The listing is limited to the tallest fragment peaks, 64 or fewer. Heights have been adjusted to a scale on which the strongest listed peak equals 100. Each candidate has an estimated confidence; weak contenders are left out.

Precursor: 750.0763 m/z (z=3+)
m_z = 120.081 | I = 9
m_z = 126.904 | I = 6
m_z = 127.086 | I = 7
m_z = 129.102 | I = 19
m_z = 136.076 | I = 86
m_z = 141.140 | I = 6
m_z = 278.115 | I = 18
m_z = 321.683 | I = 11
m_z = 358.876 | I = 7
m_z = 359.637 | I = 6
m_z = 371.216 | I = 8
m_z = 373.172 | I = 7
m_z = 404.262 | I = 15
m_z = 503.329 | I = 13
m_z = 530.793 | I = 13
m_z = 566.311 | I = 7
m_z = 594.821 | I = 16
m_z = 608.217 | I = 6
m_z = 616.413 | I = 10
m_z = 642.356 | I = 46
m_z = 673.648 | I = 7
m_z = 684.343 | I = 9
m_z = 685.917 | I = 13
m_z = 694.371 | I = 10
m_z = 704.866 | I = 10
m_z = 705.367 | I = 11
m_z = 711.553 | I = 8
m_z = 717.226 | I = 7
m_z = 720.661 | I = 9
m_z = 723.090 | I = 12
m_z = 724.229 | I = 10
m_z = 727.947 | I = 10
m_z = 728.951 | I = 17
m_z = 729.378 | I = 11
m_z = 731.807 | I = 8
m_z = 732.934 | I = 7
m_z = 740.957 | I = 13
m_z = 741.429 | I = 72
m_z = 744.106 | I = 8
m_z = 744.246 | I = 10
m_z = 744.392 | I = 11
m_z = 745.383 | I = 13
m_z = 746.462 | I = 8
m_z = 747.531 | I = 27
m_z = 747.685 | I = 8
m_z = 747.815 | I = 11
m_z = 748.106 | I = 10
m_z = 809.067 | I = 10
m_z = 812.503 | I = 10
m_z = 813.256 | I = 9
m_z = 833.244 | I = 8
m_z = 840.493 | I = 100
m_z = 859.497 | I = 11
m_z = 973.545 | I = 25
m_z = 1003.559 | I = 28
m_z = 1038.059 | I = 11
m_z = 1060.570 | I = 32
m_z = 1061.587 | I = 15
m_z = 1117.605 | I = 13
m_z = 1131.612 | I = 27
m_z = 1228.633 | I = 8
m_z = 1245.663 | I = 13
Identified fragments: 129.102 (y1-H2O); 136.076 (immonium Y); 278.115 (int. YN); 321.683 (b5++); 371.216 (b6++); 404.262 (y3); 503.329 (y4); 530.793 (y9++); 566.311 (y10++); 594.821 (b10++); 616.413 (y5); 642.356 (b5); 704.866 (y12++); 705.367 (y12++ isotope); 741.429 (b6); 744.392 (parent-NH3+++); 745.383 (y13-H2O++); 812.503 (a7); 840.493 (b7); 859.497 (y7); 973.545 (y8); 1003.559 (b8); 1060.570 (y9); 1117.605 (b9); 1131.612 (y10); 1228.633 (y11-NH3); 1245.663 (y11)
What it could be:
1. [+57.0215]-SRIIDVVYNASNNELVRTK, weak
2. SRIID[+57.0215]VVYNASNNELVRTK, very weak
Precursor neutral mass: 2247.207 Da

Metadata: The biological material was derived from Trichoplusia ni. Sample conditions: strain: High Five cells; material: purified recombinant human UBR4/KCMF1/CALM1 complex with copurified insect proteins; extract: HisTrap affinity and size-exclusion purification. Enzymatic digestion was performed using trypsin. Which instrument and fragmentation? Orbitrap Exploris 480 and HCD.